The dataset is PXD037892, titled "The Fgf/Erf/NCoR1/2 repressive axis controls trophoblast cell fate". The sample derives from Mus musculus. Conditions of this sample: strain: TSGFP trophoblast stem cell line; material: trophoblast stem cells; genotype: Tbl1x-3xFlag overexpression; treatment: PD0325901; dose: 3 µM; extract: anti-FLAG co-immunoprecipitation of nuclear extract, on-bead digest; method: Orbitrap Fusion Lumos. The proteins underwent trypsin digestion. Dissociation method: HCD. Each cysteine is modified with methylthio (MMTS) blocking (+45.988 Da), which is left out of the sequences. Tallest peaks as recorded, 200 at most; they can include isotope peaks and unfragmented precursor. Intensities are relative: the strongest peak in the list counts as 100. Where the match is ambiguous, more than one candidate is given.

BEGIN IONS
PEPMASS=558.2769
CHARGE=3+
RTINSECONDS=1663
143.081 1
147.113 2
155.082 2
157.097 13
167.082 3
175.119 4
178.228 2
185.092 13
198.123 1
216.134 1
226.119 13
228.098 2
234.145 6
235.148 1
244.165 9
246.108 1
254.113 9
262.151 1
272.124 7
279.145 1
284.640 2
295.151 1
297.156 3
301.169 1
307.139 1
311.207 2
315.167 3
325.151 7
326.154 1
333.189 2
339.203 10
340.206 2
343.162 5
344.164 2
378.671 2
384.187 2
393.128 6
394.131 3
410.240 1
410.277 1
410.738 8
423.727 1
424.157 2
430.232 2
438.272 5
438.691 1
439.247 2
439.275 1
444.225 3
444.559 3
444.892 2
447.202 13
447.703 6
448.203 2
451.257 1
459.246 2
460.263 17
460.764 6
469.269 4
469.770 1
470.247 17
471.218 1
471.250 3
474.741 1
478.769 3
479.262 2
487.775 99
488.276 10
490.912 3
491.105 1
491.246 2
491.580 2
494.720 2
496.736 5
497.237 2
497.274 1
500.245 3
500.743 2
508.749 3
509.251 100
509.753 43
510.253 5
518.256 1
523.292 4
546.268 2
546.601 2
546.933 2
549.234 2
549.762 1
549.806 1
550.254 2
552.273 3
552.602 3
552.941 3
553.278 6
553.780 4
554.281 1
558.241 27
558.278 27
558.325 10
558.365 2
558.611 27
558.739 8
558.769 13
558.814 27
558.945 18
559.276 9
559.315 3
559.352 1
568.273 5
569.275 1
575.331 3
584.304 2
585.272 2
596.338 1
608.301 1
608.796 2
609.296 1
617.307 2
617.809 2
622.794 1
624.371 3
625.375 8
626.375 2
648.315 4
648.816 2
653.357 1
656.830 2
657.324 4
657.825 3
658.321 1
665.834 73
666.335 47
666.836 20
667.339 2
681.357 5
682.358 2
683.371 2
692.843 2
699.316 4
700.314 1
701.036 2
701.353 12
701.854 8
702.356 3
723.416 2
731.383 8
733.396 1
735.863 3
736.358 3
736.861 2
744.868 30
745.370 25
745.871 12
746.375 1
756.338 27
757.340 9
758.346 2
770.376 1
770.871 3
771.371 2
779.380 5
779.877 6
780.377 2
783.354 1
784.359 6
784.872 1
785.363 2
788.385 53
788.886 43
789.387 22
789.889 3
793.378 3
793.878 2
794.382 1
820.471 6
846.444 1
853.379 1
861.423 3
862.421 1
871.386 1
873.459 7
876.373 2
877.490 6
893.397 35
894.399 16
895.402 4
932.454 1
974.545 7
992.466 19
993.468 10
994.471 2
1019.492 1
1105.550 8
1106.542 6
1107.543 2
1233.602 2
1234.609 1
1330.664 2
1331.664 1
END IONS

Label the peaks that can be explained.
| m/z | ion |
|---|---|
| 157.097 | a2 |
| 167.082 | b2-H2O |
| 175.119 | y1 |
| 185.092 | b2 |
| 198.123 | PQ-CO internal |
| 226.119 | PQ internal |
| 228.098 | SSA-H2O internal |
| 246.108 | SSA internal |
| 254.113 | b3-H2O |
| 262.151 | y2 |
| 272.124 | b3 |
| 297.156 | APQ internal |
| 315.167 | a4 |
| 325.151 | b4-H2O |
| 326.154 | b4-H2O M+1 |
| 333.189 | y3 |
| 339.203 | PQI internal |
| 340.206 | PQI internal M+1 |
| 343.162 | b4 |
| 344.164 | b4 M+1 |
| 378.671 | y7++ |
| 384.187 | SAPQ internal |
| 410.240 | APQI internal |
| 424.157 | HGND internal |
| 438.272 | PQIV internal |
| 438.691 | y8-NH3++ |
| 439.275 | PQIV internal M+1 |
| 447.202 | y8++ |
| 447.703 | y8++ M+1 |
| 448.203 | y8++ M+2 |
| 459.246 | b9++ |
| 470.247 | y4 |
| 471.250 | y4 M+1 |
| 496.736 | y9++ |
| 497.237 | y9++ M+1 |
| 552.273 | prec-H2O+++ |
| 552.602 | prec-NH3+++ |
| 552.941 | prec-NH3+++ M+1 |
| 553.278 | y10++ |
| 553.780 | y10++ M+1 |
| 554.281 | y10++ M+2 |
| 558.278 | prec+++ |
| 558.611 | prec+++ M+1 |
| 568.273 | b6 |
| 569.275 | b6 M+1 |
| 575.331 | PQIVH internal |
| 585.272 | y5 |
| 608.301 | y11-H2O++ |
| 608.796 | y11-NH3++ |
| 609.296 | y11-NH3++ M+1 |
| 617.307 | y11++ |
| 617.809 | y11++ M+1 |
| 653.357 | a7 |
| 656.830 | y12-H2O++ |
| 657.324 | y12-NH3++ |
| 657.825 | y12-NH3++ M+1 |
| 658.321 | y12-NH3++ M+2 |
| 665.834 | y12++ |
| 666.335 | y12++ M+1 |
| 666.836 | y12++ M+2 |
| 667.339 | y12++ M+3 |
| 681.357 | b7 |
| 682.358 | b7 M+1 |
| 692.843 | y13-NH3++ |
| 699.316 | y6 |
| 700.314 | y6 M+1 |
| 701.353 | y13++ |
| 701.854 | y13++ M+1 |
| 702.356 | y13++ M+2 |
| 735.863 | y14-H2O++ |
| 736.358 | y14-NH3++ |
| 736.861 | y14-NH3++ M+1 |
| 744.868 | y14++ |
| 745.370 | y14++ M+1 |
| 745.871 | y14++ M+2 |
| 746.375 | y14++ M+3 |
| 756.338 | y7 |
| 757.340 | y7 M+1 |
| 758.346 | y7 M+2 |
| 779.380 | y15-H2O++ |
| 779.877 | y15-NH3++ |
| 780.377 | y15-NH3++ M+1 |
| 788.385 | y15++ |
| 788.886 | y15++ M+1 |
| 789.387 | y15++ M+2 |
| 789.889 | y15++ M+3 |
| 876.373 | y8-NH3 |
| 893.397 | y8 |
| 894.399 | y8 M+1 |
| 895.402 | y8 M+2 |
| 992.466 | y9 |
| 993.468 | y9 M+1 |
| 994.471 | y9 M+2 |
| 1105.550 | y10 |
| 1233.602 | y11 |
| 1234.609 | y11 M+1 |
| 1330.664 | y12 |
| 1331.664 | y12 M+1 |

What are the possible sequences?
* PSSAPQIVHGNDHASR 0.99